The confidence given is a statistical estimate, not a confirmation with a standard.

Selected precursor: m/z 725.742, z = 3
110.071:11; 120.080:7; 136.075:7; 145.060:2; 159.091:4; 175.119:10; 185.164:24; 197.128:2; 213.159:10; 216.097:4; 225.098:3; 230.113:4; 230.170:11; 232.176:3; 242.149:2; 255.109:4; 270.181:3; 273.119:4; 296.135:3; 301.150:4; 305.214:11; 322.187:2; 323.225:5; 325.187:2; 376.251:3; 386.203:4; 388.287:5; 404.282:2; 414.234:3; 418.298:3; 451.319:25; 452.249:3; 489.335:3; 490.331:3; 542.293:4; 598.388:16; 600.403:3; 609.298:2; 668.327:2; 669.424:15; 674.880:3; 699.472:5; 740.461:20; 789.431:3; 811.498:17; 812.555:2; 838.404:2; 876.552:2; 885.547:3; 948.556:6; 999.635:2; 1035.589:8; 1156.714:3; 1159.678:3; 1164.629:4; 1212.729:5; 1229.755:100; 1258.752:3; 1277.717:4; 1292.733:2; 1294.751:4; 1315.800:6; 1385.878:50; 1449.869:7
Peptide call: LVGSQLTQALESHAAAFK[+304.2071] (secure)
Formula: C91[13C]7H160N24[15N]2O29
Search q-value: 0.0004
Species: Mus musculus
Order taken from the database: L1-V2, S4-Q8
Explained peaks:
imm. H 110.07
imm. F 120.08
a2 185.16
b2 213.16
internal GSQ-H2O 255.11
b3 270.18
internal GSQ 273.12
internal SHA 296.14
internal TQA 301.15
whole tag 305.21
internal GSQL 386.20
internal LTQA 414.23
y1 451.32
y2 598.39
y3 669.42
y10^2+ 674.88
y4 740.46
y5 811.50
y6 948.56
y7 1035.59
y8 1164.63
y9 1277.72

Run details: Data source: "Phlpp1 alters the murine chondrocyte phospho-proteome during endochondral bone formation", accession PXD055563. Organism: Mus musculus. Sample conditions: material: chondrocytes; extract: total protein (unenriched); fraction: 09. The peptides come from proteins digested with trypsin. Instrument: Orbitrap Fusion Lumos.